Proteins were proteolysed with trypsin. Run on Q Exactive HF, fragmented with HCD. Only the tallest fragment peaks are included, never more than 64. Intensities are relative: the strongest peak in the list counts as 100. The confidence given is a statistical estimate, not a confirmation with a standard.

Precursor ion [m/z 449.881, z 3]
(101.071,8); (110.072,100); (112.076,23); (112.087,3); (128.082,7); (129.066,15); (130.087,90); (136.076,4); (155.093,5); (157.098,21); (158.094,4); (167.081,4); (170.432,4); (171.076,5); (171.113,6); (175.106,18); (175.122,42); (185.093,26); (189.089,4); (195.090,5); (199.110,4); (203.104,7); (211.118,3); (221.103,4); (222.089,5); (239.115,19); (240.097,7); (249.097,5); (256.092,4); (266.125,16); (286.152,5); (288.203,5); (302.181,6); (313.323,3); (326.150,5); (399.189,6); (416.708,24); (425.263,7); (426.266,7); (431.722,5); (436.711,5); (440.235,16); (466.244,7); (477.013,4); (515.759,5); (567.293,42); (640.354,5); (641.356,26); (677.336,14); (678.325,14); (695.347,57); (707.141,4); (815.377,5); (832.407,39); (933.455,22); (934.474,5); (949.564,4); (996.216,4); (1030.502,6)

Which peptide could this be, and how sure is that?
TTDPTHQTYQR - high, 99%

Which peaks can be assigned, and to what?
110.072: H immonium
695.347: y5
567.293: y4
175.122: y1
832.407: y6
185.093: b2-H2O
416.708: y6^2+
933.455: y7
239.115: internal TH
175.106: a2
266.125: internal HQ
678.325: y5-NH3
677.336: y5-H2O
101.071: Q immonium
203.104: b2
466.244: y3
1030.502: y8
171.113: internal PT-CO
515.759: y8^2+
815.377: y6-NH3
286.152: y2-NH3
136.076: Y immonium
199.110: internal PT
158.094: y1-NH3
221.103: internal TH-H2O
211.118: internal TH-CO
112.087: R-NH3 immonium

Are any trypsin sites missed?
The peptide contains none.

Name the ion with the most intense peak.
m/z 110.072 is due to H immonium, that is, the immonium ion of histidine.

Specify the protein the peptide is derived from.
Late embryogenesis abundant protein 29 (LEA29, Q9LW12), residues 214 to 224.